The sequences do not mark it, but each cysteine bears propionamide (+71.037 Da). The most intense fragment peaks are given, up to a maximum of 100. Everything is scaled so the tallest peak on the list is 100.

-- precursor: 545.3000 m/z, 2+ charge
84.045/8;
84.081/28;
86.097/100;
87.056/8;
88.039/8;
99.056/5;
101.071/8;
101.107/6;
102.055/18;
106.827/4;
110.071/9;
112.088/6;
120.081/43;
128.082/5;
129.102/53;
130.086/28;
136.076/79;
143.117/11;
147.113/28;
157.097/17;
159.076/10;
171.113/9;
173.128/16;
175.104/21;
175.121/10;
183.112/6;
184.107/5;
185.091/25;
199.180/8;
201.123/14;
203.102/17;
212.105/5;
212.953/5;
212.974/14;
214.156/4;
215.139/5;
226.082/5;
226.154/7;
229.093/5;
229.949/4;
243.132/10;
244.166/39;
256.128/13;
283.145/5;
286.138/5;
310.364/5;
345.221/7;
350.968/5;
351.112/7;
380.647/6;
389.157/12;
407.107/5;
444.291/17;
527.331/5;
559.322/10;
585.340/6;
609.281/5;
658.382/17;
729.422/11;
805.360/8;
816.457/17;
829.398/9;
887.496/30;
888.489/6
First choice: TTASAVDVGLR (confident)
Modifications: none
Molecular formula: C45H80N14O17
Theoretical neutral mass: 1088.5826 Da
Precursor error: +2.6 ppm
Backbone bonds with an ion: 8 of 10
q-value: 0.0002
Neutral mass: 1088.585 Da
Fragment annotation:
- Imm-L/I, 86.10
- y9, 887.50
- b2-H2O, 185.09
- a2, 175.10
- y4, 444.29
- y8, 816.46
- b2, 203.10
- y6, 658.38
- b3-H2O, 256.13
- y7, 729.42
- y5, 559.32
- y1, 175.12
- Imm-D, 88.04
- y3, 345.22
- Imm-R-NH3, 112.09
- internal AVD, 286.14

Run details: Biological source: Bos taurus. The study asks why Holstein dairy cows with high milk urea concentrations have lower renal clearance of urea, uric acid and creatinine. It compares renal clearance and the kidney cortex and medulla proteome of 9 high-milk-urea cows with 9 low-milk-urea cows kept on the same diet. Sample conditions: strain: German Holstein; material: kidney cortex and medulla; medium: total mixed ration, 15% crude protein. The proteins were cleaved with trypsin. The instrument used was Q Exactive HF.